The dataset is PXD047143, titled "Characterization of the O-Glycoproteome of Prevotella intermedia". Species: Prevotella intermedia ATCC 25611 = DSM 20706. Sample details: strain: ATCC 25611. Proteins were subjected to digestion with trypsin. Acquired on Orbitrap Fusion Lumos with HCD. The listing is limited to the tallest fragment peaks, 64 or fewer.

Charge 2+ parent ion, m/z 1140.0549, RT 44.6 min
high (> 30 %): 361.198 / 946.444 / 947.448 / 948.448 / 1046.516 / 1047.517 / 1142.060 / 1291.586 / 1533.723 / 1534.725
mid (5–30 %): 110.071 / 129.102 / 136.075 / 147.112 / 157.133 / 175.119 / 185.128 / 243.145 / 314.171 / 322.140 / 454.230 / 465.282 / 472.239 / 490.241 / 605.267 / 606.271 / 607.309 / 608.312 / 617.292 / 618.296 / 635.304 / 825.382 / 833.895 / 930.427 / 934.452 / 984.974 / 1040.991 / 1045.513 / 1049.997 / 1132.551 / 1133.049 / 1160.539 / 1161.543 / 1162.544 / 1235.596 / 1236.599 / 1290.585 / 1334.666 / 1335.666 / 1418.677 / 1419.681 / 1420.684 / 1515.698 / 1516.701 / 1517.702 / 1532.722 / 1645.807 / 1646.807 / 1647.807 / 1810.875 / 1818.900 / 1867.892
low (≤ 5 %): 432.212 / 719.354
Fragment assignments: 361.198: y2, 946.444: y7, 490.241: y3, 185.128: b2, 157.133: a2, 175.119: y1, 1045.513: y8, 322.140: TGY internal, 635.304: b6, 472.239: b5, 136.075: imm Y, 607.309: a6, 314.171: b3, 617.292: b6-H2O, 605.267: y4, 454.230: b5-H2O, 1160.539: y9
Best candidate: ALETGYINKEDVPMLDEWR - 99%
Molecular formula: C101H155N25O33S | Intensity explained: 24% | Bond coverage: 11 of 18 | Measured neutral mass: 2278.095 Da | Stretches of unproven order: A1-L2, T4-G5, I7-E10, P13-L15